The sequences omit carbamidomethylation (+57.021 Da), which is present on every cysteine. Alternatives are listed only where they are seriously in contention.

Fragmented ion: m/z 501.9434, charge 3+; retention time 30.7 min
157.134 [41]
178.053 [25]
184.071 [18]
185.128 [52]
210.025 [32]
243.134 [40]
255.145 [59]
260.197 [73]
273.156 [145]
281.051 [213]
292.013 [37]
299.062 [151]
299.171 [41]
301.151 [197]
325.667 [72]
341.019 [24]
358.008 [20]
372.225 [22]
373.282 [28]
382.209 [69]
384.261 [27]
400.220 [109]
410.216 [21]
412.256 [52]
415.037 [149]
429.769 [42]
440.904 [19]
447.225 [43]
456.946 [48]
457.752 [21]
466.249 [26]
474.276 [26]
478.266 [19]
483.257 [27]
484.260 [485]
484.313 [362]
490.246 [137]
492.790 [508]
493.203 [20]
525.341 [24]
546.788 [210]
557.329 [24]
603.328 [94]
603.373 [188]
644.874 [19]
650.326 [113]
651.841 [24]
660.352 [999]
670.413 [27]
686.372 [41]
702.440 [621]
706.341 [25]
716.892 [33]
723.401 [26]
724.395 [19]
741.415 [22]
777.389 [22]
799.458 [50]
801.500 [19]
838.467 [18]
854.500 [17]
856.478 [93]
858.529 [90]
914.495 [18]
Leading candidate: ALNLISELPDGHPK
Reliability: very strong, 99%
Modifications: none | Precursor error: -0.6 ppm | Bonds covered: 7 of 13 | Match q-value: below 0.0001 | Observed mass: 1502.808 Da
Assignments: 650.33 [y6], 325.67 [y6++], 382.21 [y7++], 490.25 [y9++], 546.79 [y10++], 603.33 [y11++], 660.35 [y12++], 716.89 [y13++], 478.27 [y13+++], 185.13 [b2], 299.17 [b3], 412.26 [b4], 525.34 [b5], 741.42 [b7], 854.50 [b8], 651.84 [y12-NH3++], 723.40 [b7-H2O], 724.40 [b7-NH3], 157.13 [a2], 384.26 [a4]

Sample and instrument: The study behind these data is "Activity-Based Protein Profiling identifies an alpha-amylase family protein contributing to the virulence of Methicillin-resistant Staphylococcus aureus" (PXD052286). In terms of species, the sample is from Staphylococcus aureus. Live cells labelled with biotinylated probes (2 µM) or DMSO, lysed in RIPA, streptavidin enrichment, on-bead trypsin digestion, C18 cleanup; nanoLC C18 60 min gradient, Orbitrap Exploris 480 DDA Top20; Proteome Discoverer 2.5. Sample conditions: strain: USA300 JE2; material: cells; medium: tryptic soy agar with 100 mM MgCl2; time: 24 h growth; extract: streptavidin enrichment of probe-labelled proteins. The proteins underwent trypsin digestion. Precursors were fragmented using CID.